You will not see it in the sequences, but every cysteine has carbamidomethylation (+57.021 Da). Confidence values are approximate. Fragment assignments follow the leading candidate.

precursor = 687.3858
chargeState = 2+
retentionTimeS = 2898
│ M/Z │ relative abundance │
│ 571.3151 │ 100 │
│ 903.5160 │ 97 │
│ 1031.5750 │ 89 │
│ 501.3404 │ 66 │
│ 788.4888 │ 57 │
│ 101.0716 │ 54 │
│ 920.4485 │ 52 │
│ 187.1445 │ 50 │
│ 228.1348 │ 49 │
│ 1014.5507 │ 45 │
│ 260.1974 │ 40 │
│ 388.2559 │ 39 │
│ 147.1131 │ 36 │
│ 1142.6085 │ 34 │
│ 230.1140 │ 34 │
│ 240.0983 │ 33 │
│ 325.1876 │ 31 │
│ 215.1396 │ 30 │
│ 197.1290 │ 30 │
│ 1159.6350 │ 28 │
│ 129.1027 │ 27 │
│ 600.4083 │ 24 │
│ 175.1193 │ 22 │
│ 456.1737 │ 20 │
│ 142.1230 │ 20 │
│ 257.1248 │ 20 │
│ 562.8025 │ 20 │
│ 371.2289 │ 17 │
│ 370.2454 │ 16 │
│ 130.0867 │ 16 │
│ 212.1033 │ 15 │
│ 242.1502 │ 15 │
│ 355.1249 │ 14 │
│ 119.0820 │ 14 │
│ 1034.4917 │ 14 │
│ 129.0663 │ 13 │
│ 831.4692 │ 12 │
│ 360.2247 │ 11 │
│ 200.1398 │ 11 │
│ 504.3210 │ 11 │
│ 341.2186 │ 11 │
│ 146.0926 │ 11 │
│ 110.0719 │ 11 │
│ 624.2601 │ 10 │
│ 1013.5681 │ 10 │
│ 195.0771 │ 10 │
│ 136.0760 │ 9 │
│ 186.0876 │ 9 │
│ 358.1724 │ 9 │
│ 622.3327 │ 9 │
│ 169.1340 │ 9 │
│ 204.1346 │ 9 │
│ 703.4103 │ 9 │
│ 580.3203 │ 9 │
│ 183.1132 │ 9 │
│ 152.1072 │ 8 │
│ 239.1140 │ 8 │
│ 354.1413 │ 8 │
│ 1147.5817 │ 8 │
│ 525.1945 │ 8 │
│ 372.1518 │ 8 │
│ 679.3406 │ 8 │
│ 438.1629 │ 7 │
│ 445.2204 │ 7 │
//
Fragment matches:
| m/z | ion |
|---|---|
| 147.1131 | y1 |
| 260.1974 | y2 |
| 388.2559 | y3 |
| 501.3404 | y4 |
| 600.4083 | y5 |
| 788.4888 | y7 |
| 903.5160 | y8 |
| 1031.5750 | y9 |
| 1159.6350 | y10 |
| 580.3203 | y10++ |
| 215.1396 | b2 |
| 129.1027 | y1-H2O |
| 130.0867 | y1-NH3 |
| 370.2454 | y3-H2O |
| 371.2289 | y3-NH3 |
| 1013.5681 | y9-H2O |
| 1014.5507 | y9-NH3 |
| 1142.6085 | y10-NH3 |
| 571.3151 | y10-H2O++ |
| 622.3327 | y11-NH3++ |
| 197.1290 | b2-H2O |
| 325.1876 | b3-H2O |
| 187.1445 | a2 |
| 212.1033 | int TQ-H2O |
| 230.1140 | int TQ |
| 242.1502 | int LQ |
| 257.1248 | int QQ |
| 341.2186 | int VLQ |
| 358.1724 | int TQQ |
| 372.1518 | int QQD |
| 101.0716 | imm Q |
Candidate peptides: {"LTQQDTSVLQLK": 0.99}
Mods: none; Error: +0.6 ppm; Species: Homo sapiens; Measured neutral mass: 1372.757 Da

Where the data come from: Organism: Homo sapiens. Sample details: material: kidney tissue; method: LC-MS/MS, Q Exactive HF. The digest was prepared with trypsin. Fragmentation mode: HCD.